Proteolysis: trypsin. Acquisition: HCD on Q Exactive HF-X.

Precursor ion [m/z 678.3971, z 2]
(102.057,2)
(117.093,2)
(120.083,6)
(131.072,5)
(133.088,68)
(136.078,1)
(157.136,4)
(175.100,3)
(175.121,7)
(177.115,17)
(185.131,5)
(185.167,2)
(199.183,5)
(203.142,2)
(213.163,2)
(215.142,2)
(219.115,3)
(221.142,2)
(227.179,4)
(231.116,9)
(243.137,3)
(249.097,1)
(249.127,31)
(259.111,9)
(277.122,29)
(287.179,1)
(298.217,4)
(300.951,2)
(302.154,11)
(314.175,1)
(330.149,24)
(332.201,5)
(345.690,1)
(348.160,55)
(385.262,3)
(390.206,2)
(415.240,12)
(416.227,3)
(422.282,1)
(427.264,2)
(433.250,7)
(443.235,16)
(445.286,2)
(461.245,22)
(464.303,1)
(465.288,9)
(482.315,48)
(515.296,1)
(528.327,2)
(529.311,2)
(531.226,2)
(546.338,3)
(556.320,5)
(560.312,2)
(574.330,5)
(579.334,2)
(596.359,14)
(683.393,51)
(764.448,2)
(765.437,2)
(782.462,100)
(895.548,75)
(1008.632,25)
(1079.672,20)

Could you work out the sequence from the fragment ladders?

Neutral precursor mass: 1354.780 Da, from m/z 678.3971 at charge 2+.

From the C-terminus, the y series, with water plus one proton (19.018) as its origin:
y1 175.121: +156.103 = R
y3 385.262: +210.141 = tentatively L/I + P, order unknown
y4 482.315: +97.053 = P
y5 596.359: +114.044 = N
y6 683.393: +87.034 = S
y7 782.462: +99.069 = V
y8 895.548: +113.086 = L/I
y9 1008.632: +113.084 = L/I
y10 1079.672: +71.040 = A
What is left from the last y ion to MH+: 276.11 = tentatively E + F, order unknown

b ladder, starting at 1.007 for a proton, read from the N-terminus:
b2 277.122: +276.115 = tentatively E + F, order unknown
b3 348.160: +71.038 = A
b4 461.245: +113.085 = L/I
b5 574.330: +113.085 = L/I

Reading, N- to C-terminus: [gap 276.115]ALLVSNP[gap 210.141]R (unresolved stretches are given as masses). L stands for leucine or isoleucine, which have the same mass.

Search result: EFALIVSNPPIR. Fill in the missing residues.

- EF: calculated 276.111, observed 276.115
- PI: calculated 210.137, observed 210.141
Total: 1354.761 Da calculated, 1354.780 Da from the precursor.

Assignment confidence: almost certain
Interpreted peaks: 175.121 is y1; 385.262 is y3; 482.315 is y4; 596.359 is y5; 683.393 is y6; 782.462 is y7; 895.548 is y8; 1008.632 is y9; 1079.672 is y10; 277.122 is b2; 348.160 is b3; 461.245 is b4; 574.330 is b5; 464.303 is y4-18; 465.288 is y4-17; 579.334 is y5-17; 764.448 is y7-18; 765.437 is y7-17; 259.111 is b2-18; 330.149 is b3-18; 443.235 is b4-18; 556.320 is b5-18; 102.057 is a1; 249.127 is a2; 433.250 is a4; 546.338 is a5; 157.136 is int(AL-28); 185.131 is int(AL); 185.167 is int(IV-28); 199.183 is int(LI-28); 213.163 is int(IV); 219.115 is int(FA); 227.179 is int(LI); 298.217 is int(ALI); 332.201 is int(FAL); 445.286 is int(FALI); 120.083 is imm(F)